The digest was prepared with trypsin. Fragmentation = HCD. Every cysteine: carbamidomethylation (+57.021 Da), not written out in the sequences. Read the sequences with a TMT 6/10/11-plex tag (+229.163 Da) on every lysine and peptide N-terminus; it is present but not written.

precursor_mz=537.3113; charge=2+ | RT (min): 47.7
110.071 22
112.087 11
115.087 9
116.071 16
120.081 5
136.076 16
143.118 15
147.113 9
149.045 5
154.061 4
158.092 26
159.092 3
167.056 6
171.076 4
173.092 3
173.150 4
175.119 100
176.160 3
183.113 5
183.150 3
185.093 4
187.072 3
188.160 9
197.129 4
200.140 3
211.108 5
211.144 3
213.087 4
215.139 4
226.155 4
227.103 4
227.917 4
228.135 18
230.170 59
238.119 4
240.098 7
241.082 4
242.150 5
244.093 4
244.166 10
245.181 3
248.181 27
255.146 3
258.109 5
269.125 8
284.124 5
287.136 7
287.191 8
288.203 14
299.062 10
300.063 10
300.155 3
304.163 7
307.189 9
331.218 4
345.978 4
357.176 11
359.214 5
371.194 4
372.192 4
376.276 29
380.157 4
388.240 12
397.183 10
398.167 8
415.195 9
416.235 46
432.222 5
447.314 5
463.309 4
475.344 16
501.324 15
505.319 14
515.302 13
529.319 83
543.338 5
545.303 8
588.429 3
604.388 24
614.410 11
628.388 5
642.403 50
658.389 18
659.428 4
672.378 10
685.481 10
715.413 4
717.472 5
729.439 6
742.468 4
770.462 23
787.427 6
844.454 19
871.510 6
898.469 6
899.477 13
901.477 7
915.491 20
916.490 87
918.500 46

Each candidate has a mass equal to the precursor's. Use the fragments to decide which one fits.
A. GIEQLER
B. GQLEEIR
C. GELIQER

C fits best. The matched b and y ions number 7 for A, 4 for B and 11 for C.

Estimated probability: 99%
Interpreted peaks: immonium R-NH3 112.087; y1-NH3 158.092; y1 175.119; tag ion 230.170; y2-NH3 287.136; b1 287.191; y2 304.163; internal-IQE 371.194; a2 388.240; y3-NH3 415.195; b2 416.235; y3 432.222; a3 501.324; b3 529.319; y4 545.303; a4 614.410; b4 642.403; y5 658.389; a5 742.468; b5 770.462; y6 787.427